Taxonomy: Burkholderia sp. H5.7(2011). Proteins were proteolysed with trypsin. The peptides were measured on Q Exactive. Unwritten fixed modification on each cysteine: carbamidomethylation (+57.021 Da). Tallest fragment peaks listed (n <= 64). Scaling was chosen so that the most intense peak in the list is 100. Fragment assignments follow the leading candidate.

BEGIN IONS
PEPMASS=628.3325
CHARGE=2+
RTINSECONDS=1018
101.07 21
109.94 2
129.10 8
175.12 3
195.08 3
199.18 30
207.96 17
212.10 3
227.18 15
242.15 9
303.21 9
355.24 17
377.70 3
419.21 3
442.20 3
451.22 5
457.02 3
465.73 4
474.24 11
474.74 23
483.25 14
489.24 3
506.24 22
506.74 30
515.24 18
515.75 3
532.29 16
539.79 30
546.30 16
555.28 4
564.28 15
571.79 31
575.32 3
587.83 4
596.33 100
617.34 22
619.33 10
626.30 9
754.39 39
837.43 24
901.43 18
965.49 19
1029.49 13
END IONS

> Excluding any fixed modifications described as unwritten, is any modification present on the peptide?
Yes. Modification list: oxidation on M4.

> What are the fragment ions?
303.21 = y2 | 546.30 = y4 | 617.34 = y5 | 754.39 = y6 | 377.70 = y6(2+) | 901.43 = y7 | 451.22 = y7(2+) | 1029.49 = y8 | 515.24 = y8(2+) | 571.79 = y9(2+) | 227.18 = b2 | 355.24 = b3 | 555.28 = b9(2+) | 129.10 = y1-18 | 837.43 = y7-64 | 965.49 = y8-64 | 483.25 = y8-64(2+) | 506.24 = y8-18(2+) | 506.74 = y8-17(2+) | 539.79 = y9-64(2+) | 199.18 = a2 | 596.33 = p-64(2+) | 619.33 = p-18(2+) | 242.15 = int(LQ) | 101.07 = Q immonium

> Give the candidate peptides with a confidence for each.
ILQM[+15.9949]HANERK
Match confidence: firm
Lower-ranked matches: n/a

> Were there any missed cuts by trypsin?
1; cleavage was missed after R9.